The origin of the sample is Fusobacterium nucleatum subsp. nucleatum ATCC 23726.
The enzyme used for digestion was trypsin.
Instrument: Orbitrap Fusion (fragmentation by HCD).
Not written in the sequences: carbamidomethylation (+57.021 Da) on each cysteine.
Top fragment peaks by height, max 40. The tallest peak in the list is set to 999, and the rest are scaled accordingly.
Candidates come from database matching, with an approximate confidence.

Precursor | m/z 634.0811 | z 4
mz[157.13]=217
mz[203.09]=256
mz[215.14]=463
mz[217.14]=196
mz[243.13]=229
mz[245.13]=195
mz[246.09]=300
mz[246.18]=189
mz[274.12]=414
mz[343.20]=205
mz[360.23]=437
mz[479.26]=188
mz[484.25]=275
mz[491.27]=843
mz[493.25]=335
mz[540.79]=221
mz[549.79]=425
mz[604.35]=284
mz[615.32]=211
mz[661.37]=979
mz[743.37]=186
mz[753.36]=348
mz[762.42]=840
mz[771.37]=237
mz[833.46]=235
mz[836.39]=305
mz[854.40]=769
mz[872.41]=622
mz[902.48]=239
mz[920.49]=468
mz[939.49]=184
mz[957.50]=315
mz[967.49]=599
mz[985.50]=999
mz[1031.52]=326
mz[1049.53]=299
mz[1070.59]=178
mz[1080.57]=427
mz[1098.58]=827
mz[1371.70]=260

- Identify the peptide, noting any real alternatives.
  - EIGREGETLLMAAIESATGIMNVK, probability 99%

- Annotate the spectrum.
  MA internal at 203.09, a2+ at 215.14, LM-CO internal at 217.14, b2+ at 243.13, LM internal at 245.13, MN internal at 246.09, y2+ at 246.18, MAA internal at 274.12, y3-NH3+ at 343.20, y3+ at 360.23, b9-H2O++ at 484.25, y4+ at 491.27, b9++ at 493.25, b10-H2O++ at 540.79, b10++ at 549.79, y5+ at 604.35, b11++ at 615.32, y6+ at 661.37, a7+ at 743.37, b7-H2O+ at 753.36, y7+ at 762.42, b7+ at 771.37, y8+ at 833.46, b8-H2O+ at 854.40, b8+ at 872.41, y9-H2O+ at 902.48, y9+ at 920.49, a9+ at 957.50, b9-H2O+ at 967.49, b9+ at 985.50, y10-H2O+ at 1031.52, y10+ at 1049.53, a10+ at 1070.59, b10-H2O+ at 1080.57, b10+ at 1098.58, b13+ at 1371.70

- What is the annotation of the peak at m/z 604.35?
  The signal at m/z 604.35 corresponds to y5+, namely the last 5 residues (IMNVK), charge 1+.